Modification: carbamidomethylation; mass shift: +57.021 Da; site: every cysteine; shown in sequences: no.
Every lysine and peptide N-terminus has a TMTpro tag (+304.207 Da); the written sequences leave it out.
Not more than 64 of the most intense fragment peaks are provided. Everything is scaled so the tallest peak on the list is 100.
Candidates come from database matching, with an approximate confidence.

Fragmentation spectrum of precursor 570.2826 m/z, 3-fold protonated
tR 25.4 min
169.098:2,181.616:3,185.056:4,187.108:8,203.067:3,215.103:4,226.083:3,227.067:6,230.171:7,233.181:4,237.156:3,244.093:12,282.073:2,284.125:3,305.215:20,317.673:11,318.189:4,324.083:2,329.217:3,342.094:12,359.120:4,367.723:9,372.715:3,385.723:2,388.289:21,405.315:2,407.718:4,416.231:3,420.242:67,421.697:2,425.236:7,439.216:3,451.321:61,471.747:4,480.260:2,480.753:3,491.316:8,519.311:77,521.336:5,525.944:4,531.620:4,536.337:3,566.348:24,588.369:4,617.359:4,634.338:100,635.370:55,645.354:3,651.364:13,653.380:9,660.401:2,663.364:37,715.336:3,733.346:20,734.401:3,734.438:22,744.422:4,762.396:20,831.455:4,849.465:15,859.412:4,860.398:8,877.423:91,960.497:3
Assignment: DVDQDVS(+79.97)DK
Confidence in the match: very high, 99%
Alternatives: n/a
PTMs: phosphorylation on S7 | Molecular formula: C56[13C]14H116N13[15N]4O29P | Monoisotopic mass: 1707.8214 Da | Error: +2.7 ppm | Intensity explained: 75% | Bonds covered: 8 of 8 | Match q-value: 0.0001 | Order taken from the database: none
Fragment ions: 451.321 y1, 566.348 y2, 733.346 y3, 420.242 b1, 519.311 b2, 634.338 b3, 762.396 b4, 877.423 b5, 635.370 y3-H3PO4, 715.336 y3-H2O, 318.189 y3-H3PO4++, 734.438 y4-H3PO4, 367.723 y4-H3PO4++, 849.465 y5-H3PO4, 425.236 y5-H3PO4++, 859.412 b5-H2O, 860.398 b5-NH3, 491.316 a2, 734.401 a4, 187.108 internal-VD-CO, 215.103 internal-VD, 244.093 internal-DQ, 359.120 internal-DQD, 305.215 intact tag

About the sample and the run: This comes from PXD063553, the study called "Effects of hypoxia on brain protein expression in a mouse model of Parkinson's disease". The material is from Mus musculus. Substantia nigra lysed in urea/SDS EPPS buffer, reduced, alkylated, SP3 cleanup, Lys-C/trypsin digestion, TMTpro labelling and pooling; Fe-NTA phosphopeptide enrichment, flow-through for total proteome with basic reversed-phase fractionation; Orbitrap Fusion Lumos/Eclipse LC-MS/MS. Digestion enzyme: trypsin. Peptide fragmentation: HCD.